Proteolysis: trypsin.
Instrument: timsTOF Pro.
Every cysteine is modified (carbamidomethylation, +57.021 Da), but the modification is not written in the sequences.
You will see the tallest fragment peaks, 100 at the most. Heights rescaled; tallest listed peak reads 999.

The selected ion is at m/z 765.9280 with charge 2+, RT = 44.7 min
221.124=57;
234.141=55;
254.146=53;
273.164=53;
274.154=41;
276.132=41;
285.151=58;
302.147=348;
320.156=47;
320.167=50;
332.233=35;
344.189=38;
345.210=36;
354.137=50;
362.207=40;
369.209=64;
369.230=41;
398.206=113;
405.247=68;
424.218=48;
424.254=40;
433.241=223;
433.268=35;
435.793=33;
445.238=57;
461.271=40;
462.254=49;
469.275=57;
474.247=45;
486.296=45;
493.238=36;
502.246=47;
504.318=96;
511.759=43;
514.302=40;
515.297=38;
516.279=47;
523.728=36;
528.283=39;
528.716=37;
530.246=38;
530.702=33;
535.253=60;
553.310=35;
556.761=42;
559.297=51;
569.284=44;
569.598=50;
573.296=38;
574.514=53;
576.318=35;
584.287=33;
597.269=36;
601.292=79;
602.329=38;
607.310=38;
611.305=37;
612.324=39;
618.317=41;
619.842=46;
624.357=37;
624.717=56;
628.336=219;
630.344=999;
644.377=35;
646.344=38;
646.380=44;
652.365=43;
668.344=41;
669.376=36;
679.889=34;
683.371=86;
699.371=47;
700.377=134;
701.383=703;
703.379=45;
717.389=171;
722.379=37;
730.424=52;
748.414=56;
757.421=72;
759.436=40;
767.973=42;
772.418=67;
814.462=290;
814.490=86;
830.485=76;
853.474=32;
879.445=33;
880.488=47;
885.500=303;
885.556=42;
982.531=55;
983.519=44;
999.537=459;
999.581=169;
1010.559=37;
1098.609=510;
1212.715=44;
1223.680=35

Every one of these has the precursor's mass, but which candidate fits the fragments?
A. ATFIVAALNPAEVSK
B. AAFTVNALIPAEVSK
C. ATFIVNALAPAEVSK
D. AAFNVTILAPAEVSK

It is C, ATFIVNALAPAEVSK. Count the b and y ions that match: 9 for A, 4 for B, 15 for C and 8 for D.

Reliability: confident
What each peak is: y(2) = 234.14, b(3)-H2O = 302.15, b(3) = 320.16, internal-TFI = 362.21, a(4) = 405.25, b(4) = 433.24, y(4)-NH3 = 445.24, internal-TFIV = 461.27, y(4) = 462.25, b(5)-H2O = 514.30, y(6)-H2O = 612.32, b(6)-H2O = 628.34, y(6) = 630.34, b(6) = 646.34, y(13)++ = 679.89, y(7)-H2O = 683.37, b(7)-H2O = 699.37, b(7)-NH3 = 700.38, y(7) = 701.38, b(7) = 717.39, y(14)++ = 730.42, prec-NH3++ = 757.42, y(8) = 814.46, b(8) = 830.49, y(9) = 885.50, y(10)-NH3 = 982.53, y(10) = 999.54, y(11) = 1098.61